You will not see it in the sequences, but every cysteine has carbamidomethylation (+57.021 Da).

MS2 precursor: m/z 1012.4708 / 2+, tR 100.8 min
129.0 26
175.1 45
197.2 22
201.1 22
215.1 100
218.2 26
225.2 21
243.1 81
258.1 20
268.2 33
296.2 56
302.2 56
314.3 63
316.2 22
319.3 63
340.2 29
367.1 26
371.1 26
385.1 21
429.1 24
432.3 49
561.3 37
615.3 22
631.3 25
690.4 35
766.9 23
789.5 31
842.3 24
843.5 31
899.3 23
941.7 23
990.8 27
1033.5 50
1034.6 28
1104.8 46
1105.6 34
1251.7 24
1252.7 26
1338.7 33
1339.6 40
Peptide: ELAADDASFADEVEELTAK [0.99]
PTMs: none
Molecular formula: C86H134N20O36
Calculated mass: 2022.9270 Da
Bond coverage: 14 of 18
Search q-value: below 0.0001
From protein: Peptide chain release factor 1 (prfA, A0R214)
Protein positions: 68-86
Taxon: Mycolicibacterium smegmatis
Observed mass: 2022.927 Da
Order not fixed by the main ion series: E1-L2, D11-E12, A18-K19
Explained peaks:
- 215.1: a(2)
- 243.1: b(2)
- 314.3: b(3)
- 319.3: y(3)
- 296.2: b(3)-H2O
- 1033.5: y(9)
- 432.3: y(4)
- 1104.8: y(10)
- 561.3: y(5)
- 690.4: y(6)
- 1105.6: y(10) 13C
- 1338.7: y(12)
- 789.5: y(7)
- 1034.6: y(9) 13C
- 129.0: y(1)-H2O
- 367.1: b(4)-H2O
- 218.2: y(2)
- 1251.7: y(11)
- 201.1: y(2)-NH3
- 615.3: b(6)
- 225.2: b(2)-H2O
- 385.1: b(4)

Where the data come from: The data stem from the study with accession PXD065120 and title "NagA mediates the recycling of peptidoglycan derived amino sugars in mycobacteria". Biological source: Mycolicibacterium smegmatis. Experimental condition: material: whole cells; medium: Middlebrook 7H9; time: mid-exponential phase (OD600 0.8); genotype: nagA deletion mutant. Cleaved with trypsin. The measurements were made on Orbitrap Fusion. The fragment scans are low resolution (about ±0.5 m/z).